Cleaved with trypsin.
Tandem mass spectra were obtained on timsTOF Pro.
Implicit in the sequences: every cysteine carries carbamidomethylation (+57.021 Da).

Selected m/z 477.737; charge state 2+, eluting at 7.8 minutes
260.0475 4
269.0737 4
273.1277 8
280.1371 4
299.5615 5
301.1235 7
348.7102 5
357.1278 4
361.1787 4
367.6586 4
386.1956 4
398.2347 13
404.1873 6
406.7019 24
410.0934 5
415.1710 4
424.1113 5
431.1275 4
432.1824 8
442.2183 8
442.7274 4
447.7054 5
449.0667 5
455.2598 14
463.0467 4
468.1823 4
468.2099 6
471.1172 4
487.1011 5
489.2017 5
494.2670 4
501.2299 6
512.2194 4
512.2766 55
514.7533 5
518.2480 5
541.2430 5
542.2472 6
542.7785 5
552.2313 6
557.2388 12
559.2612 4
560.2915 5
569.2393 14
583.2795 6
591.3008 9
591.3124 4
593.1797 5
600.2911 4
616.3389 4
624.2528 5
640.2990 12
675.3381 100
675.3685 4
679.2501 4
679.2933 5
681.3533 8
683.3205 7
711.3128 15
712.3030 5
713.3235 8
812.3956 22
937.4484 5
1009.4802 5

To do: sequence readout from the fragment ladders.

A neutral mass of 953.459 Da follows from the precursor at m/z 477.737 with charge 2+.

y ladder (C-terminus first), start = water + proton (19.018):
y 398.2347: +379.2169 = a stretch that the mass alone does not identify
y 455.2598: +57.0251 = G
y 512.2766: +57.0168 = G
y 675.3381: +163.0615 = Y
y 812.3956: +137.0575 = H
The last y ion falls 142.07 short of MH+, which corresponds to tentatively A + A

Reading from the N-terminal end, the b series starts at a proton (1.007):
b 280.1371: +279.1298 = a stretch that the mass alone does not identify
b 557.2388: +277.1017 = a gap that fits N + Y (order open)
b 711.3128: +154.0740 = a gap that fits G + P (order open)
Subtract the last b ion from the whole peptide (MH+, less water): 225.14 = a gap that fits K + P (order open)

Partial sequence: (142.07 Da)HYGG(154.0740 Da)(225.14 Da).

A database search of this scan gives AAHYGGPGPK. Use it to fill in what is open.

AA accounts for the 142.07 gap (calc. 142.074).
PG accounts for the 154.0740 gap (calc. 154.074).
PK accounts for the 225.14 gap (calc. 225.148).
Its calculated mass is 953.472 Da, and the precursor gives 953.459.

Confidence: 99%
Annotated peaks:
  280.1371 b3
  301.1235 int(HY)
  398.2347 y4
  406.7019 y8^2
  415.1710 int(HYGG)
  442.2183 y9^2
  455.2598 y5
  512.2766 y6
  557.2388 b6
  675.3381 y7
  683.3205 a8
  711.3128 b8
  812.3956 y8